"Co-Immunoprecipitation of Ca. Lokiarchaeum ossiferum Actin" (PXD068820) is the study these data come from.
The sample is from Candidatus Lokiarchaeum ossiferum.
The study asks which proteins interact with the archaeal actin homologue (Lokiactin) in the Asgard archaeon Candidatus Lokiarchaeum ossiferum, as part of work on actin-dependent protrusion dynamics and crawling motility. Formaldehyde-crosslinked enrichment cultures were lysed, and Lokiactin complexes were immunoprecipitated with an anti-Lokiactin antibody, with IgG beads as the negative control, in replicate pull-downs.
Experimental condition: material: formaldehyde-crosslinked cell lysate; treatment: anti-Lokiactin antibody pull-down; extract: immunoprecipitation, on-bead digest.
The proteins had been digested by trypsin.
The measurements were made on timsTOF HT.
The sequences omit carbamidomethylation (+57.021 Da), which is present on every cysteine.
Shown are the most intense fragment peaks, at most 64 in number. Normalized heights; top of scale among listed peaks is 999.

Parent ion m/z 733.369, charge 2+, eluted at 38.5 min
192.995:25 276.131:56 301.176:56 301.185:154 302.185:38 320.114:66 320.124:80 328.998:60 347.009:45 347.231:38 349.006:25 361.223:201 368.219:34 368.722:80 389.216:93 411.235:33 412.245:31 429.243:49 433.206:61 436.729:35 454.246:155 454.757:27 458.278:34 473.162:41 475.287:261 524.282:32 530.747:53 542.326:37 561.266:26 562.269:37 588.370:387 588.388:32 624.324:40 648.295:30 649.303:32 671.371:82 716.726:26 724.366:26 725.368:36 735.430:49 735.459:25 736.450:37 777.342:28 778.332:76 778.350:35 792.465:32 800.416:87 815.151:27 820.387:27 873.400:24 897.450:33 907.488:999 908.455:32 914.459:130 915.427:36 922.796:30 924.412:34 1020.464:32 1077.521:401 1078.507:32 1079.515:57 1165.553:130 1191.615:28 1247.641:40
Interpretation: FAGIYNEEIQPGK
Match confidence: very high, 99%
Modifications: none
Chemical formula: C67H100N16O21
Bond coverage: 9 of 12
Source protein: Glutamyl-tRNA(Gln) amidotransferase subunit E (gatE, A0ABY6HRA0)
Measured neutral mass: 1464.723 Da
Order not fixed by the main ion series: F1-A2, P11-K13
Marked peaks:
276.131: b3
301.185: y3
361.223: a4
389.216: b4
411.235: y4-H2O
429.243: y4
530.747: y9-NH3++
542.326: y5
624.324: y11++
649.303: b6-NH3
671.371: y6
724.366: p-H2O++
777.342: b7-H2O
778.332: b7-NH3
800.416: y7
914.459: y8
924.412: b8
1020.464: b9-NH3
1077.521: y9
1165.553: b10
1247.641: y11